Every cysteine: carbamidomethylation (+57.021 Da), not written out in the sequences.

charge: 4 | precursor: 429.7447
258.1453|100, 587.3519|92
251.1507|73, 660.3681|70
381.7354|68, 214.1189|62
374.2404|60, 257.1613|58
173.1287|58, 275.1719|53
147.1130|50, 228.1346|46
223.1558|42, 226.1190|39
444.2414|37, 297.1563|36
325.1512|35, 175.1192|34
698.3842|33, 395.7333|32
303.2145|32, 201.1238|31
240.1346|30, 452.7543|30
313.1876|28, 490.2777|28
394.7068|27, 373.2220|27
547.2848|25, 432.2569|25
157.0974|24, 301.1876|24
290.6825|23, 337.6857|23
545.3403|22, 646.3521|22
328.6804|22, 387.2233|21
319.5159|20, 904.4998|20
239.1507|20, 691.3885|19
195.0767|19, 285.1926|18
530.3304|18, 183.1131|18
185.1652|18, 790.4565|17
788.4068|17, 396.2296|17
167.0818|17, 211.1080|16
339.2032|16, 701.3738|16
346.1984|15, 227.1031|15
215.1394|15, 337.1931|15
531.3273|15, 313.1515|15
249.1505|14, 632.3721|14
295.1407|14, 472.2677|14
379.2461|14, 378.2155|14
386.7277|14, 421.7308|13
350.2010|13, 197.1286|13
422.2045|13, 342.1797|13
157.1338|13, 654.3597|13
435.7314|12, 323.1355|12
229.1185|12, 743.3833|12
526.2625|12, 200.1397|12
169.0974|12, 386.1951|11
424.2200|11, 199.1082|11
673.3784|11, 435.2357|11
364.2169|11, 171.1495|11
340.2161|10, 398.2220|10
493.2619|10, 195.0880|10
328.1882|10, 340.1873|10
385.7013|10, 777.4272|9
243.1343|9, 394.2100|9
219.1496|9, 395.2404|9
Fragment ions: 147.11: y1, 275.17: y2, 374.24: y3, 530.33: y5, 587.35: y6, 251.15: b2, 379.25: b3, 691.39: b6, 346.20: b6^2, 790.46: b7, 395.73: b7^2, 904.50: b8, 452.75: b8^2, 257.16: y2-H2O, 258.15: y2-NH3, 698.38: y7-NH3, 398.22: y8-NH3^2, 673.38: b6-H2O, 337.19: b6-H2O^2, 337.69: b6-NH3^2, 386.73: b7-H2O^2, 387.22: b7-NH3^2, 444.24: b8-NH3^2, 223.16: a2, 214.12: int GGV, 295.14: int PSQ-H2O, 313.15: int PSQ, 313.19: int KPS, 342.18: int QVN, 526.26: int PSQVN
Call: HLKPSQVNPQGGVVQK
Match probability: 99%
Competing matches: none close
Mods: none | Elemental formula: C75H126N24O22 | Monoisotopic mass: 1714.9479 Da | Mass error: +1.1 ppm | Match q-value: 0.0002

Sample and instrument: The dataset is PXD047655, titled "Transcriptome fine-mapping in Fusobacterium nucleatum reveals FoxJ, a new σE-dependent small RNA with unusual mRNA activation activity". The sample derives from Fusobacterium nucleatum subsp. nucleatum ATCC 23726. Conditions of this sample: strain: ATCC 23726; material: cells; genome: NZ_CP028109.1. Protein digestion was performed with trypsin. Setup: Orbitrap Fusion, HCD.